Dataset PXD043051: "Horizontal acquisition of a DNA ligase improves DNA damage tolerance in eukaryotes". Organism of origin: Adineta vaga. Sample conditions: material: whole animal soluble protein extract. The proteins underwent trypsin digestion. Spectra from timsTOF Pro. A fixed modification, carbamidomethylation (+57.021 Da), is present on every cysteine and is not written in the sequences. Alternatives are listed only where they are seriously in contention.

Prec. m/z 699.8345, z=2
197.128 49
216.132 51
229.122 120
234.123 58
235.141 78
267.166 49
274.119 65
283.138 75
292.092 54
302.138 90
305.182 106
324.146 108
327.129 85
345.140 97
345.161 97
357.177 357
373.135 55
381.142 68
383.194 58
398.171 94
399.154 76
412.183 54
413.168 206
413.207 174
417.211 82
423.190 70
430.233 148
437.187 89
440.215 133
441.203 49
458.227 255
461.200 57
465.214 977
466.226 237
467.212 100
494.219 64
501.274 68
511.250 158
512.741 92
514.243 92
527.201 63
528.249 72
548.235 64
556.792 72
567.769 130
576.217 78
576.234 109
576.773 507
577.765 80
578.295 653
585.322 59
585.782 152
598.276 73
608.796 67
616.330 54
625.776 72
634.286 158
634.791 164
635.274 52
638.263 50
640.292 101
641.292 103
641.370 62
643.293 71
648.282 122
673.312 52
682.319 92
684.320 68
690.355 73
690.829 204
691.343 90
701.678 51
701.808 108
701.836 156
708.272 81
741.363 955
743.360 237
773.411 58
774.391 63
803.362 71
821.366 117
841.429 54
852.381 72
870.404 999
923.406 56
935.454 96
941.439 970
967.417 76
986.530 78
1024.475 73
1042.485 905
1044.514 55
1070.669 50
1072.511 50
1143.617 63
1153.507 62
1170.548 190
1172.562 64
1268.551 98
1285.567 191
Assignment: LDQTAEYLCASK - 0.99
Modified residues: only the fixed ones | Elemental formula: C59H95N15O22S | Mass error: +3.4 ppm | Matched intensity: 65% | Backbone bonds with an ion: 9 of 11 | Precursor neutral mass: 1397.654 Da | Residues the ladder does not order: A10-K12
Interpreted peaks:
ion	m/z
y2-H2O	216.132
b2	229.122
internal TAE	302.138
y3	305.182
internal DQT-H2O	327.129
internal DQT	345.140
internal LCA	345.161
b3	357.177
a4	430.233
internal YLC	437.187
b4-H2O	440.215
b4-NH3	441.203
b4	458.227
y4	465.214
b5-H2O	511.250
y9-H2O^2	512.741
y10-H2O^2	576.773
y5	578.295
y10^2	585.782
y11-H2O^2	634.286
y11-H2O^2+i	634.791
b6-H2O	640.292
y11^2	643.293
precursor-H2O^2	690.829
y6	741.363
b7-H2O	803.362
b7	821.366
y7-H2O	852.381
y7	870.404
y8	941.439
y9-H2O	1024.475
y9	1042.485
y10-NH3	1153.507
y10	1170.548
y11-NH3	1268.551
y11	1285.567